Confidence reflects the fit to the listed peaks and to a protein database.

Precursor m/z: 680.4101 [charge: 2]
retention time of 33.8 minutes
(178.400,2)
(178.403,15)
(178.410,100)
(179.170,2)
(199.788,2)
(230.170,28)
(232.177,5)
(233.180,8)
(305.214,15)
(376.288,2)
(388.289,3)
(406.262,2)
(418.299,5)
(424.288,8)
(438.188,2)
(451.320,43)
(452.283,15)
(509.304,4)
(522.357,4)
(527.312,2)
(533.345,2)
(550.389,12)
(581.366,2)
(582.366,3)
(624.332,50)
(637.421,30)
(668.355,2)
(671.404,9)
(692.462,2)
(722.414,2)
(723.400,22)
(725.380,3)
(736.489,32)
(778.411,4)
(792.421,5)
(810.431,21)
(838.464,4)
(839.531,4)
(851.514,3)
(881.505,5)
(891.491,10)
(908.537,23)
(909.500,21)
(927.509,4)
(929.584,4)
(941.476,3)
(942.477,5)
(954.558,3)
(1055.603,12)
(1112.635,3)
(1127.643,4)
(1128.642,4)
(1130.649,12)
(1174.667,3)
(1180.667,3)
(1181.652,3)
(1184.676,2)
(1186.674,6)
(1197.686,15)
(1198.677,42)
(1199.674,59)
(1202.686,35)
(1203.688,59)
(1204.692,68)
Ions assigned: 624.33: b(3)+, 451.32: y(1)+, 736.49: y(4)+, 637.42: y(3)+, 908.54: y(6)+, 723.40: b(4)+, 810.43: b(5)+, 909.50: b(6)+, 452.28: b(1)+, 305.21: whole tag, 550.39: y(2)+, 891.49: b(6)-H2O+, 671.40: p-H2O++, 424.29: a(1)+, 881.51: a(6)+, 792.42: b(5)-H2O+, 509.30: b(2)+, 851.51: y(5)+
Call: (+304.21)-FGDVSVK(+304.21)
Certainty: 0.99
Runners-up: none
Modifications: a TMTpro tag on the N-terminus and a TMTpro tag on K7
Calculated monoisotopic mass: 1358.8055 Da
Mass error: +0.1 ppm
Matched intensity: 37%
Protein: RNA-binding protein 15 (RBM15, Q96T37)
Location: 197-203
Species: Homo sapiens
Observed mass: 1358.806 Da
Order taken from the database: none

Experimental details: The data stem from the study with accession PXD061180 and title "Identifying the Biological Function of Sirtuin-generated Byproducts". Derived from Homo sapiens. The sample: strain: HCT116; material: cell lysate; extract: soluble fraction after 48-58 °C heat gradient; multiplexed treatments: water control, O-acetyl-ADP-ribose, ADP-ribose, nicotinamide, NAD, AMP (1 mM each). The peptides result from digestion with trypsin. How were the spectra acquired? On Orbitrap Fusion Lumos, using HCD.